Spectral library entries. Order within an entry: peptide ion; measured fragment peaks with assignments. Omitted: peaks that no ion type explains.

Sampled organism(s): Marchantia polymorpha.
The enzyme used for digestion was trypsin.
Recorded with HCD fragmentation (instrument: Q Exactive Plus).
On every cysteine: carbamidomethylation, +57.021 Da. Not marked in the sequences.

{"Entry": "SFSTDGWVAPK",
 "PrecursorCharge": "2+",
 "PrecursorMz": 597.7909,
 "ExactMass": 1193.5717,
 "productMz": [120.081, 129.102, 130.086, 147.112, 169.097, 189.086, 207.112, 226.155, 235.107, 244.165, 304.127, 315.202, 322.140, 414.270, 471.737, 657.371, 772.398, 873.443, 951.409, 960.475],
 "y": [192, 102, 36, 112, 32, 23, 999, 30, 234, 257, 34, 162, 30, 45, 22, 108, 115, 122, 23, 392],
 "label": ["imm(F)", "y1-H2O", "y1-NH3", "y1", "AP internal", "ST internal", "a2", "y2-H2O", "b2", "y2", "b3-H2O", "y3", "b3", "y4", "y9-H2O²⁺", "y6", "y7", "y8", "b9", "y9"]}
Conf.: 0.99